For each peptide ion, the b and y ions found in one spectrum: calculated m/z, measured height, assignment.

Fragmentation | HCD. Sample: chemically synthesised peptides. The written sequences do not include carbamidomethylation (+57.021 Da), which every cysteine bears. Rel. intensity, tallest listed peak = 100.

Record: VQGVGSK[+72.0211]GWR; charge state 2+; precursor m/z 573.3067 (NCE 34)
175.12	13	y1
228.13	20	b2
285.16	15	b3
381.70	1	y6++
418.22	8	y3
618.34	4	y4
705.37	5	y5
728.39	2	b7
762.39	37	y6
861.46	7	y7
918.48	100	y8
1046.54	3	y9

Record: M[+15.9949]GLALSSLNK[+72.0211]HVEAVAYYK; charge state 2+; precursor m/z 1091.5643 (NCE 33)
147.11	19	y1
205.06	40	b2
310.18	53	y2
318.15	100	b3
389.19	47	b4
473.24	29	y3
544.28	51	y4
643.34	9	y5
714.38	11	y6
840.93	13	y14++
843.42	15	y7
932.99	10	y16++
942.49	17	y8
1079.55	40	y9
1393.71	22	y11
1593.83	25	y13
1680.86	32	y14
1793.94	11	y15

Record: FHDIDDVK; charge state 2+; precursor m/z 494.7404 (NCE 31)
147.11	88	y1
246.18	100	y2
285.13	82	b2
314.64	1	b5++
361.21	10	y3
400.16	31	b3
421.21	55	y7++
476.24	14	y4
513.25	8	b4
589.32	9	y5
628.27	8	b5
704.35	36	y6
743.30	23	b6
841.41	5	y7
842.37	9	b7

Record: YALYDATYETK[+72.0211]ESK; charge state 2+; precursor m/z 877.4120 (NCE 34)
147.11	26	y1
234.14	9	y2
235.11	100	b2
348.19	23	b3
563.30	26	y4
664.35	32	y5
793.39	17	y6
956.46	29	y7
1057.50	31	y8
1128.54	26	y9
1243.57	51	y10
1406.63	32	y11

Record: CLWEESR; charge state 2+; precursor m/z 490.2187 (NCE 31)
175.12	17	y1
260.62	1	y4++
262.15	22	y2
274.12	19	b2
353.66	1	y5++
391.19	17	y3
410.20	1	y6++
460.20	5	b3
520.24	36	y4
589.24	1	b4
706.32	100	y5
718.29	1	b5
819.40	9	y6

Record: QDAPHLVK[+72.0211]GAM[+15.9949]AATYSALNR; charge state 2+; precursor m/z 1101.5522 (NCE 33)
175.12	85	y1
244.09	34	b2
289.16	18	y2
315.13	25	b3
402.25	24	y3
549.24	42	b5
560.32	33	y5
662.33	67	b6
723.38	26	y6
761.39	55	b7
824.43	33	y7
895.46	52	y8
895.96	28	y16++
944.49	63	y17++
966.50	31	y9
1113.54	23	y10
1241.59	96	y12
1441.71	100	y13
1540.78	84	y14
1653.86	39	y15

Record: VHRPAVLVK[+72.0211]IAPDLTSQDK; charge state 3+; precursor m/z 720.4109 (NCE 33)
147.11	11	y1
237.13	6	b2
262.14	8	y2
330.70	5	b6++
387.24	19	b7++
390.20	3	y3
393.24	10	b3
436.78	18	b8++
452.22	25	y8++
477.23	17	y4
487.74	6	y9++
536.83	63	b9++
561.33	6	b5
578.28	16	y5
593.38	15	b10++
628.90	4	b11++
660.39	20	b6
691.36	26	y6
773.48	41	b7
806.39	17	y7
872.55	50	b8
903.44	100	y8
974.48	57	y9
1072.66	36	b9
1087.56	31	y10
1185.75	10	b10
1256.78	9	b11
1287.68	12	y11

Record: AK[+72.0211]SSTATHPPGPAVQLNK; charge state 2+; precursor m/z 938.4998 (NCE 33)
147.11	6	y1
261.16	24	y2
272.16	26	b2
359.19	14	b3
374.24	12	y3
502.30	7	y4
510.80	6	y10++
601.37	5	y5
719.36	5	b7
826.48	17	y8
856.42	28	b8
923.53	21	y9
1020.58	100	y10
1157.64	10	y11
1258.69	7	y12
1329.73	6	y13
1374.70	12	b14
1502.76	12	b15
1517.81	5	y15
1604.84	11	y16
1615.84	7	b16

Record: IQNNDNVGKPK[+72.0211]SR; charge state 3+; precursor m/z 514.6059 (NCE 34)
175.12	14	y1
242.15	11	b2
262.15	7	y2
280.16	10	y4++
372.72	11	y6++
422.26	5	y7++
479.28	8	y8++
536.79	7	y9++
559.32	100	y4
593.81	11	y10++
650.83	23	y11++
687.41	8	y5
744.44	70	y6
843.50	8	y7
957.55	10	y8
1072.57	7	y9

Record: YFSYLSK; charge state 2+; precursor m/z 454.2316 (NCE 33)
147.11	48	y1
234.14	99	y2
255.65	1	y4++
311.14	12	b2
347.23	56	y3
398.17	21	b3
510.29	21	y4
597.32	100	y5
744.39	54	y6

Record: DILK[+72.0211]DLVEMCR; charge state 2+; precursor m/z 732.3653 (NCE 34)
175.12	56	y1
229.12	87	b2
342.20	17	b3
347.65	100	y5++
542.32	14	b4
657.35	8	b5

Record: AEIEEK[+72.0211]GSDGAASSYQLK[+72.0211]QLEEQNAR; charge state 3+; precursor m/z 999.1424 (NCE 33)
175.12	52	y1
201.09	19	b2
246.16	13	y2
314.17	18	b3
360.20	38	y3
443.21	10	b4
488.26	40	y4
580.26	20	b11++
617.30	69	y5
659.29	8	b13++
746.34	80	y6
772.37	18	b6
859.43	93	y7
987.49	100	y8
1187.60	89	y9
1230.55	10	b12
1300.69	71	y10
1428.74	20	y11
1591.81	9	y12

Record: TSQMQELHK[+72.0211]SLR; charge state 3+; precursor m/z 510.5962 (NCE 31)
175.12	53	y1
189.09	65	b2
288.18	2	y4++
288.20	11	y2
317.15	9	b3
356.71	32	y5++
375.24	40	y3
413.25	22	y6++
448.19	5	b4
477.77	13	y7++
541.80	23	y8++
575.35	42	y4
607.32	100	y9++
671.35	30	y10++
705.29	1	b6
712.41	60	y5
714.87	24	y11++
818.37	2	b7
825.49	30	y6
954.54	34	y7
1082.60	18	y8
1213.64	7	y9